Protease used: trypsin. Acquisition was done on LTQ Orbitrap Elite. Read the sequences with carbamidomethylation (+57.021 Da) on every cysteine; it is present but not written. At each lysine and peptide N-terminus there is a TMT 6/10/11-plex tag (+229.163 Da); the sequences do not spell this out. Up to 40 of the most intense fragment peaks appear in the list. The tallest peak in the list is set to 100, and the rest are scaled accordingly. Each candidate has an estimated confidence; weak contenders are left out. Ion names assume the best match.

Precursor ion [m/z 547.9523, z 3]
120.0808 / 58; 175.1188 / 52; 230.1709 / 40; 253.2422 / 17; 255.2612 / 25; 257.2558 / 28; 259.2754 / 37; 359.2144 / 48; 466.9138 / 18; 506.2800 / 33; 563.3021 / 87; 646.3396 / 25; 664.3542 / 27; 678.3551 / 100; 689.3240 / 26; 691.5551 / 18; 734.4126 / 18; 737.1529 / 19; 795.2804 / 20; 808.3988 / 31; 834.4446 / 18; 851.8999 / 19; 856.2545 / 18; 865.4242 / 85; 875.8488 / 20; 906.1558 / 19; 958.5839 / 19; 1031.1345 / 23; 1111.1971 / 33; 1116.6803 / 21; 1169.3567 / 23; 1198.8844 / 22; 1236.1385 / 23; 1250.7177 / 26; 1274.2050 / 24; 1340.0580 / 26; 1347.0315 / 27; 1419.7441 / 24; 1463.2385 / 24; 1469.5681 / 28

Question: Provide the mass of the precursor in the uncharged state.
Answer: The m/z less the proton mass (1.00728), all multiplied by 3, is 1640.835 Da.

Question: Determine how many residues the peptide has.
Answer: 13 residues.

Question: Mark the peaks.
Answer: 678.3551 (y5); 563.3021 (b3); 865.4242 (b7); 120.0808 (imm(F)); 175.1188 (y1); 359.2144 (b1); 230.1709 (tag ion); 506.2800 (b2); 808.3988 (b6); 664.3542 (b4); 646.3396 (b4-H2O); 834.4446 (y7)

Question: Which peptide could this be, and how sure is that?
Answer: {"EFGTSGGVNLFER": 0.99}